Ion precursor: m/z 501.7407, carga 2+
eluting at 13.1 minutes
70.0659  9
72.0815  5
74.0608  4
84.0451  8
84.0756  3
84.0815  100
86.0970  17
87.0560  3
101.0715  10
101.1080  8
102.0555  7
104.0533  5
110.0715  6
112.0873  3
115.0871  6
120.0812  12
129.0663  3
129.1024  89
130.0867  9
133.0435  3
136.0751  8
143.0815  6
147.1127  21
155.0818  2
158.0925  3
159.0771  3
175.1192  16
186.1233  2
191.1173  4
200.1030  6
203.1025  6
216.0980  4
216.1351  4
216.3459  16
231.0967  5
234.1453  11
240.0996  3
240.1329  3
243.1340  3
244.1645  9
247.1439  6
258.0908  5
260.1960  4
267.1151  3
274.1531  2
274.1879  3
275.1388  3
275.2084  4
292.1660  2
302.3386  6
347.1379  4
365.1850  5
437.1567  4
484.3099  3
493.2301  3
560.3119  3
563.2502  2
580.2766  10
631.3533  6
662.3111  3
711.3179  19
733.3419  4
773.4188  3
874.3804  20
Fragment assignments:
84.0451	immonium Q-NH3
84.0815	immonium K-NH3
101.0715	immonium Q
101.1080	a1
104.0533	immonium M
129.1024	y1-H2O
130.0867	y1-NH3
136.0751	immonium Y
147.1127	y1
216.1351	y2-H2O
234.1453	y2
274.1531	b2-H2O
275.1388	b2-NH3
292.1660	b2
347.1379	internal MSQ
365.1850	y3
493.2301	parent-NH3^2
563.2502	y5-NH3
580.2766	y5
711.3179	y6
874.3804	y7
Best match: KYMSQMSK 99%
Elemental formula: C42H71N11O13S2; Calculated mass: 1001.4674 Da; Explained intensity: 60%; Cleavages seen: 6 of 7; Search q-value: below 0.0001; Residues the ladder does not order: S4-Q5

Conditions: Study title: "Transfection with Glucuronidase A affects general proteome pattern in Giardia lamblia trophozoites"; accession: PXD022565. This one is from Giardia duodenalis assemblage B. Sample conditions: strain: WBC6; material: trophozoites; genotype: wild type (untransfected); medium: modified TYI-S-33. Proteins were subjected to digestion with trypsin. Instrument: Q Exactive HF (fragmentation by HCD).